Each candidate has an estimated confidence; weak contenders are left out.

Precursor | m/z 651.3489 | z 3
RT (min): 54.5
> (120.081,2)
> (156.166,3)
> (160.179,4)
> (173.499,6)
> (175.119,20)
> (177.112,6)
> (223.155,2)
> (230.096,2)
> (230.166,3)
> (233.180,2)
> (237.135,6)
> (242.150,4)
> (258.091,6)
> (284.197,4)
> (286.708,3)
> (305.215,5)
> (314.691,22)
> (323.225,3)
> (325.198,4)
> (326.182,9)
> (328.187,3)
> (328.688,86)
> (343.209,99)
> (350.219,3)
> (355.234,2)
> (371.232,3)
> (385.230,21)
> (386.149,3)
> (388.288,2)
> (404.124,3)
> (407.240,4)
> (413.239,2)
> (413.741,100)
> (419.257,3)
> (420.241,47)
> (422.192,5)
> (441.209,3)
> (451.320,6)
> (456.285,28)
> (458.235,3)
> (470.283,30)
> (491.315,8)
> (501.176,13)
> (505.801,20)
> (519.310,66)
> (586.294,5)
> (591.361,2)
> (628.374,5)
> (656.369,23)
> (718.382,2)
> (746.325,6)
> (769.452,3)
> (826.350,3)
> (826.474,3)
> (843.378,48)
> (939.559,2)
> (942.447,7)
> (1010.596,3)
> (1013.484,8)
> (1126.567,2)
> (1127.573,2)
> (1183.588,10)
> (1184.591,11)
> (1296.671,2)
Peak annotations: 175.119 = y1, 230.096 = int. PC[Carbamidomethyl]-CO, 237.135 = int. VH, 242.150 = int. GLA, 258.091 = int. PC[Carbamidomethyl], 284.197 = int. LGL, 305.215 = whole tag, 325.198 = y3-H2O, 326.182 = y3-NH3, 328.688 = b3^2, 343.209 = y3, 350.219 = int. VHL, 355.234 = int. LGLA, 385.230 = b4^2, 386.149 = int. PC[Carbamidomethyl]Q, 404.124 = int. C[Carbamidomethyl]QD, 407.240 = int. VHLG, 413.741 = b5^2, 420.241 = b1, 422.192 = y7^2, 441.209 = y4-NH3, 458.235 = y4, 470.283 = b6^2, 491.315 = a2, 501.176 = int. PC[Carbamidomethyl]QD, 505.801 = b7^2, 519.310 = b2, 586.294 = y5, 628.374 = a3, 656.369 = b3, 746.325 = y6, 769.452 = b4, 826.350 = y7-NH3, 826.474 = b5, 843.378 = y7, 939.559 = b6, 942.447 = y8, 1010.596 = b7, 1013.484 = y9, 1126.567 = y10, 1127.573 = y10 iso1, 1183.588 = y11, 1184.591 = y11 iso1, 1296.671 = y12
Matches:
#1 [TMTpro]-DVHLGLAVPC[Carbamidomethyl]QDPAR | 99%
Mods: a TMTpro tag on the N-terminus and carbamidomethylation on C10; Chemical formula: C78[13C]7H139N23[15N]2O25S; Calculated mass: 1951.0270 Da; Mass error: -1.1 ppm; Intensity explained: 87%; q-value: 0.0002; Protein: UFM1-specific peptidase 1 (Ufsp1, A0ABK0LIC3); Position in protein: 45-59

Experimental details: Sample organism: Rattus norvegicus. Sample details: material: whole brain. Enzyme: trypsin. Acquisition details: instrument Orbitrap Fusion, fragmentation HCD.